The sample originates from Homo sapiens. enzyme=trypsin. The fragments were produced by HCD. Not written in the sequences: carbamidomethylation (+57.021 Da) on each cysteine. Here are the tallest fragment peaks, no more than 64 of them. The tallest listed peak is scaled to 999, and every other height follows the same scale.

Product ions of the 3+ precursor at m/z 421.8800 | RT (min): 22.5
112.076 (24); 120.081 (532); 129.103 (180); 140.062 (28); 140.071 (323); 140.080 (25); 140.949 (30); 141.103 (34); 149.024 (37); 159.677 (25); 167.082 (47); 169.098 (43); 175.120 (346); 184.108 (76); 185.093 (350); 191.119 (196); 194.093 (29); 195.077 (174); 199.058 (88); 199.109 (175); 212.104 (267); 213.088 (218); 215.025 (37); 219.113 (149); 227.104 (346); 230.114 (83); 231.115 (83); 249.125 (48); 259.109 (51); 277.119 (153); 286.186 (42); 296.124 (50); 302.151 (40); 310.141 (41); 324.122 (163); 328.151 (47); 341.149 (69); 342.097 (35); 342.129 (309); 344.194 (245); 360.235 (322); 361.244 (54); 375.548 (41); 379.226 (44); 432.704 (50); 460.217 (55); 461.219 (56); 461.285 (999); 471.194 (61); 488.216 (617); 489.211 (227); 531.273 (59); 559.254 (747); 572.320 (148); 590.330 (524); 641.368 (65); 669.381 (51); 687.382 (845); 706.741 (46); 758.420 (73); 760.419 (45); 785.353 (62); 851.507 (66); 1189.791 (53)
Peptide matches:
- QTEFAPETGKR (0.90)
Mods: none
Calculated mass: 1262.6255 Da
Precursor error: -5.8 ppm
Bonds covered: 7 of 10
Protein match: ARL14 effector protein (ARL14EP, Q8N8R7)
Precursor neutral mass: 1262.618 Da
Order not shown by the fragments: Q1-T2, E3-F4, G9-K10
Peak identities: 175.120 -> y(1)+ | 360.235 -> y(3)+ | 461.285 -> y(4)+ | 590.330 -> y(5)+ | 687.382 -> y(6)+ | 344.194 -> y(6)++ | 758.420 -> y(7)+ | 230.114 -> b(2)+ | 286.186 -> y(2)-NH3+ | 572.320 -> y(5)-H2O+ | 212.104 -> b(2)-H2O+ | 213.088 -> b(2)-NH3+ | 341.149 -> b(3)-H2O+ | 342.129 -> b(3)-NH3+ | 488.216 -> b(4)-H2O+ | 559.254 -> b(5)-H2O+ | 785.353 -> b(7)-H2O+ | 141.103 -> internal AP-CO | 169.098 -> internal AP | 191.119 -> internal FA-CO | 199.109 -> internal PE-CO | 219.113 -> internal FA | 227.104 -> internal PE | 249.125 -> internal EF-CO | 259.109 -> internal EF-H2O | 277.119 -> internal EF | 310.141 -> internal PET-H2O | 328.151 -> internal PET | 120.081 -> F immonium